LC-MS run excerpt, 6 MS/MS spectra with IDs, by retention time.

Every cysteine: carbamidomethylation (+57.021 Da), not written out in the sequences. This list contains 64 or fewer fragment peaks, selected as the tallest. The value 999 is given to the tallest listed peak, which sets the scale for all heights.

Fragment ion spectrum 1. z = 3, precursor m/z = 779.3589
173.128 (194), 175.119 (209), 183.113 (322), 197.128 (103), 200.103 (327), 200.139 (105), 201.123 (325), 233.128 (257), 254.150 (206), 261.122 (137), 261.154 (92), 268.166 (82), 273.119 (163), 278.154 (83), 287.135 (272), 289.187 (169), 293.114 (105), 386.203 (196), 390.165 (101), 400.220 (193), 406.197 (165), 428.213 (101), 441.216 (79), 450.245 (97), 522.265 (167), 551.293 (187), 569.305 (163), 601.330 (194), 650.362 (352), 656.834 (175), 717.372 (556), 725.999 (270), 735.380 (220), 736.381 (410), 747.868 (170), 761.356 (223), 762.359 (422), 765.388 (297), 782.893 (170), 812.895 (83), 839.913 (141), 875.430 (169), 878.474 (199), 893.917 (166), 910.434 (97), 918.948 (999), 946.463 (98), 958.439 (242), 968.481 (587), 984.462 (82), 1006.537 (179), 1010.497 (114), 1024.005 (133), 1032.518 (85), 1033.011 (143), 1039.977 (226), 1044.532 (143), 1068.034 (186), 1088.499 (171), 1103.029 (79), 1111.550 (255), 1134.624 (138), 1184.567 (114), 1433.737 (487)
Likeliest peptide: GTPYEYEGPREESGIVEYMK via the M+2 peak
Match confidence: 0.90
Share of listed intensity explained: 14%
Source protein: Protein disulfide-isomerase (NEMVEDRAFT_v1g193399, A7STM8)
Position in protein: 145-164
Taxon: Nematostella vectensis
Peak labels: 261.122 is y2-NH3 | 278.154 is y2 | 441.216 is y3 | 725.999 is y18^3+ | 747.868 is y13^2+ | 765.388 is y6-NH3 | 893.917 is y15^2+ | 958.439 is y16^2+ | 1039.977 is y17^2+ | 1088.499 is y18^2+

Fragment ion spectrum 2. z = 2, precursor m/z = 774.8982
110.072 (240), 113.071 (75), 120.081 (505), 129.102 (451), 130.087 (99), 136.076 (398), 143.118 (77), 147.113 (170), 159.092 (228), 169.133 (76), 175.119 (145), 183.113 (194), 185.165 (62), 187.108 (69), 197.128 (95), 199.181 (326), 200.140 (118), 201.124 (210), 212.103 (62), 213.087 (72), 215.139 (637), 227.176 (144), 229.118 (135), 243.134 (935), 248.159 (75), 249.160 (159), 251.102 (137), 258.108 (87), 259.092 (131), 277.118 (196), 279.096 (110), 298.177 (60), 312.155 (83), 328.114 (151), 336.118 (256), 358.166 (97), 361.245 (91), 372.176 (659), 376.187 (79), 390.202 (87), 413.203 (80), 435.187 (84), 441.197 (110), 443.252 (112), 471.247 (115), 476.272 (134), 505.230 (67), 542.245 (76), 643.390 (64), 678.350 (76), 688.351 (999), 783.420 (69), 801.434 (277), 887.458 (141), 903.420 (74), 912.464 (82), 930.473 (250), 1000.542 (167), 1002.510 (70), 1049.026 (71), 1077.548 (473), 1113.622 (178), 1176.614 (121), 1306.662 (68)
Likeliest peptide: LEEVFEIPDDLTK via the M+1 peak
Match confidence: 0.99
Share of listed intensity explained: 63%
Source protein: Uncharacterized protein (NEMVEDRAFT_v1g208030, A7S7K5)
Position in protein: 684-696
Taxon: Nematostella vectensis
Peak labels: 120.081 is imm F | 129.102 is y1-H2O | 130.087 is y1-NH3 | 147.113 is y1 | 201.124 is int EV-CO | 213.087 is int PD | 215.139 is a2 | 229.118 is int EV | 243.134 is b2 | 248.159 is y2 | 259.092 is int EE | 277.118 is int FE | 328.114 is int PDD | 361.245 is y3 | 372.176 is b3 | 376.187 is int EVF | 390.202 is int FEI | 441.197 is int IPDD | 443.252 is a4 | 471.247 is b4 | 476.272 is y4 | 505.230 is int EEVF | 542.245 is int PDDLT | 688.351 is y6 | 783.420 is y7-H2O | 801.434 is y7 | 912.464 is y8-H2O | 930.473 is y8 | 1077.548 is y9 | 1176.614 is y10

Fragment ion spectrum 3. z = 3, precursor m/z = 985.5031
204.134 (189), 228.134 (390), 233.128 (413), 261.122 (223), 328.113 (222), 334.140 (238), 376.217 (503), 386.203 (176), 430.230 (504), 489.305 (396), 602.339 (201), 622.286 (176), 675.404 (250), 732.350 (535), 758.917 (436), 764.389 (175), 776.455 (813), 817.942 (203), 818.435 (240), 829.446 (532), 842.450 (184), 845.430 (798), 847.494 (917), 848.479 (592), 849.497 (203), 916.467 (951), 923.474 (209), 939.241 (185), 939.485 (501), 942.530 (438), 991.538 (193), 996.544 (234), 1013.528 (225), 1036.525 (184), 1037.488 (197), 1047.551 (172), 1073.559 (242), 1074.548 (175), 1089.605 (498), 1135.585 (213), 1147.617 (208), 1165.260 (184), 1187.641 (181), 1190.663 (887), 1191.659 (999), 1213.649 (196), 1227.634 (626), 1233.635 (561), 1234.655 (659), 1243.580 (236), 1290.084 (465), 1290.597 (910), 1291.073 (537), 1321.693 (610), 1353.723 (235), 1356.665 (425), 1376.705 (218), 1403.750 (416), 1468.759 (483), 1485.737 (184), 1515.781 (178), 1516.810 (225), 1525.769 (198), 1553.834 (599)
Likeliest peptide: GFNYHLIAPDDLQNYTELATSVLTQK via the M+3 peak
Match confidence: 0.85
Competing matches: GFNYHLIAPDDLQN(deam)YTELATSVLTQK via the M+2 peak [0.10]
Either deamidation, or the instrument picked a heavier isotope.
Share of listed intensity explained: 37%
Source protein: Cleavage and polyadenylation specificity factor subunit 3 (NEMVEDRAFT_v1g243769, A7S9J6)
Position in protein: 498-523
Taxon: Nematostella vectensis
Peak labels, assuming the first: 328.113 is int PDD | 376.217 is y3 | 489.305 is y4 | 622.286 is b11^2+ | 675.404 is y6 | 732.350 is b6 | 776.455 is y7 | 845.430 is b7 | 847.494 is y8 | 916.467 is b8 | 1013.528 is b9 | 1089.605 is y10 | 1190.663 is y11 | 1191.659 is y11 13C | 1243.580 is b11 | 1353.723 is y12 | 1356.665 is b12

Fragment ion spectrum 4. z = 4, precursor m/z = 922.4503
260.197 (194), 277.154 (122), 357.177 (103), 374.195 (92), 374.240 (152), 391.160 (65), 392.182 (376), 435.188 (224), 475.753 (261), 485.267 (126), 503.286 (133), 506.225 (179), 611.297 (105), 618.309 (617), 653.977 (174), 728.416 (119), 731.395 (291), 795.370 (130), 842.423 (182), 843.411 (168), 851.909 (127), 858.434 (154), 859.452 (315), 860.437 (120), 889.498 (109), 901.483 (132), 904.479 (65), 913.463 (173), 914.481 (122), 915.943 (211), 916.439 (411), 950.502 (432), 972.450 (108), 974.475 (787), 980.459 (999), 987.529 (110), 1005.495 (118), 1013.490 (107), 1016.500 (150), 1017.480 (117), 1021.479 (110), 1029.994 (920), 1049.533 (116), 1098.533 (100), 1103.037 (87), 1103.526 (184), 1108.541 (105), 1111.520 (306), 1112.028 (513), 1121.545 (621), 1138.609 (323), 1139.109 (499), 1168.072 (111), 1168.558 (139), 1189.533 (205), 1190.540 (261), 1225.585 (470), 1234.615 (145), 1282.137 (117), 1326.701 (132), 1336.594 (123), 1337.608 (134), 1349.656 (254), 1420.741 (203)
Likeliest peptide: VHHELNQFCSVHTLQEVYIDLFDQIDENLK via the M+3 peak
Match confidence: 0.99
Share of listed intensity explained: 65%
Source protein: Band 7 domain-containing protein (NEMVEDRAFT_v1g140391, A7T0H4)
Position in protein: 121-150
Taxon: Nematostella vectensis
Peak labels: 260.197 is y2 | 277.154 is int YI | 357.177 is b6-NH3^2+ | 374.195 is b3 | 374.240 is y3 | 391.160 is int FDQ | 392.182 is int EVY | 485.267 is y4-H2O | 503.286 is y4 | 618.309 is y5 | 653.977 is b16^3+ | 731.395 is y6 | 795.370 is b13^2+ | 842.423 is y7-NH3 | 851.909 is b14^2+ | 858.434 is b7 | 859.452 is y7 | 915.943 is b15^2+ | 916.439 is b15^2+ 13C | 974.475 is y8 | 980.459 is b16^2+ | 1005.495 is b8 | 1021.479 is b17-NH3^2+ | 1029.994 is b17^2+ | 1103.526 is y9-H2O | 1111.520 is b18^2+ | 1112.028 is b18^2+ 13C | 1121.545 is y9 | 1168.072 is b19^2+ | 1225.585 is b20^2+ | 1234.615 is y10 | 1282.137 is b21^2+ | 1349.656 is y11

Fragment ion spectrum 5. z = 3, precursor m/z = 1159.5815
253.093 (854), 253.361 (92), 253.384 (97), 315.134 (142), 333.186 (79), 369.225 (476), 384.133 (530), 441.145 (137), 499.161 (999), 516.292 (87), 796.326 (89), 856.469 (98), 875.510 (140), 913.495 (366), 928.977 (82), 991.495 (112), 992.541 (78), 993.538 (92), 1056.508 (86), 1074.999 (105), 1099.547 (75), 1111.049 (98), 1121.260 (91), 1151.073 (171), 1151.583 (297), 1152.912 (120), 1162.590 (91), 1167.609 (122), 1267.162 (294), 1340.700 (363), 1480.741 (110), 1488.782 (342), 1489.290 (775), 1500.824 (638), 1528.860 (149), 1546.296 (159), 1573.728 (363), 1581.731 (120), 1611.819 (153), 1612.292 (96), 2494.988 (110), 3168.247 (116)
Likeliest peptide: DHMDPSIFTVLTCQSNKPGTAIADFVIFPPR via the M+2 peak
Match confidence: 0.85
Share of listed intensity explained: 56%
Source protein: Homogentisate 1,2-dioxygenase (NEMVEDRAFT_v1g239778, A7RPG9)
Position in protein: 287-317
Taxon: Nematostella vectensis
Peak labels: 253.093 is b2 | 369.225 is y3 | 384.133 is b3 | 499.161 is b4 | 516.292 is y4 | 796.326 is b7 | 875.510 is y7 | 1152.912 is parent-H2O^3+ | 1488.782 is y27^2+ | 1489.290 is y27^2+ 13C | 1500.824 is y14 | 1546.296 is y28^2+ | 1611.819 is y29^2+

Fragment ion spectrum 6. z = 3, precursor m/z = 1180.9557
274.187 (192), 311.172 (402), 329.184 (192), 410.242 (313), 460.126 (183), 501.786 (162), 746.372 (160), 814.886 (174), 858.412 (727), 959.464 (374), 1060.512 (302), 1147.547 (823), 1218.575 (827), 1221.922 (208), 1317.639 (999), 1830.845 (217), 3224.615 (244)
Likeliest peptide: IQSVPLVIGQFLEAVDQNTGIVASTTGSNYYVR via the M+1 peak
Match confidence: 0.85
Share of listed intensity explained: 79%
Peak labels: 274.187 is y2 | 311.172 is b3-H2O | 329.184 is b3 | 410.242 is b4-H2O | 858.412 is y7 | 959.464 is y8 | 1060.512 is y9 | 1147.547 is y10 | 1218.575 is y11 | 1317.639 is y12

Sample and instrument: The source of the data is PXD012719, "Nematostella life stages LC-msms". The sample analysed here came from Nematostella vectensis. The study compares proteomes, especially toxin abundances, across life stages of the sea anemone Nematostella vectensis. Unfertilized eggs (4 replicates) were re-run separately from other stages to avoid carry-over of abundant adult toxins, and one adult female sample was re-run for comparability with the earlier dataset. Cleaved with trypsin. How were the spectra acquired? On Q Exactive, using HCD.